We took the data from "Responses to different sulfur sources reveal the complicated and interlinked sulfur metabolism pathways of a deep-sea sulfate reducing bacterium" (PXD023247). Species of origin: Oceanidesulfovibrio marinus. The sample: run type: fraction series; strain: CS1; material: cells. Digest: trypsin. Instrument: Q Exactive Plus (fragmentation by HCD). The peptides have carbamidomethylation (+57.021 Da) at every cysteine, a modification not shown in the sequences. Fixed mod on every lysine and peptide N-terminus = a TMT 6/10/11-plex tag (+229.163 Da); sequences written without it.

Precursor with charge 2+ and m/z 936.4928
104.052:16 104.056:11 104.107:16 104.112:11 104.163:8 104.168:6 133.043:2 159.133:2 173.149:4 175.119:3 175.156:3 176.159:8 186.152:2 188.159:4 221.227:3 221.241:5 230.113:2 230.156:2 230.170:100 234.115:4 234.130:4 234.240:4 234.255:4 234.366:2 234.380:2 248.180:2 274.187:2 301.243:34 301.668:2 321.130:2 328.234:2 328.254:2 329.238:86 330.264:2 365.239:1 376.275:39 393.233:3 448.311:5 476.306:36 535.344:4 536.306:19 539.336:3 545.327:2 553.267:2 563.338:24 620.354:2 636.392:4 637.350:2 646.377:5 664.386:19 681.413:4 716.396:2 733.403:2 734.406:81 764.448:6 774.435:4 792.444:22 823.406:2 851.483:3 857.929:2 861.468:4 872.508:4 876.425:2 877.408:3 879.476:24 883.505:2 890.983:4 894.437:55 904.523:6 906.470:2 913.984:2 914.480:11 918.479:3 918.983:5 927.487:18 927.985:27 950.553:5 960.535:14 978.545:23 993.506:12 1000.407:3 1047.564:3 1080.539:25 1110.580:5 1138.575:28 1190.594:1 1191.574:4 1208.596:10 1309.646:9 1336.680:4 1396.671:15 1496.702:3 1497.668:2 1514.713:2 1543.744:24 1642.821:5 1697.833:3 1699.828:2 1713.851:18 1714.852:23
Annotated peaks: y1 +K = 376.275, y2 +C = 536.306, y3 +T = 637.350, y4 +P = 734.406, y5 +C = 894.437, y6 +V = 993.506, y7 +S = 1080.539, y8 +Q = 1208.596, y9 +T = 1309.646, y10 +S = 1396.671, y11 +F = 1543.744, b1 +V = 329.238, b2 +F = 476.306, b3 +S = 563.338, b4 +T = 664.386, b5 +Q = 792.444, b6 +S = 879.476, b7 +V = 978.545, b8 +C = 1138.575, b10 +PT = 1336.680, b11 +C = 1496.702, y4-H2O = 716.396, y5-H2O = 876.425, y5-NH3 = 877.408, y8-H2O = 1190.594, y8-NH3 = 1191.574, b3-H2O = 545.327, b4-H2O = 646.377, b5-H2O = 774.435, b6-H2O = 861.468, b7-H2O = 960.535, a1 = 301.243, a2 = 448.311, a3 = 535.344, a4 = 636.392, a5 = 764.448, a6 = 851.483, a7 = 950.553, a8 = 1110.580, p-H2O++ = 927.487, p-NH3++ = 927.985, int(TQ) = 230.113, imm(C(cam)) = 133.043, cleaved tag = 230.170
ID: VFSTQSVCPTCK
Probability correct: 0.99
Other candidates: none found
Formula: C75[13C]8H136N18[15N]2O24S2; Monoisotopic mass: 1870.9687 Da; Precursor error: +1.3 ppm; Cleavages seen: 11 of 11; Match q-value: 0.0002; Residues the ladder does not order: none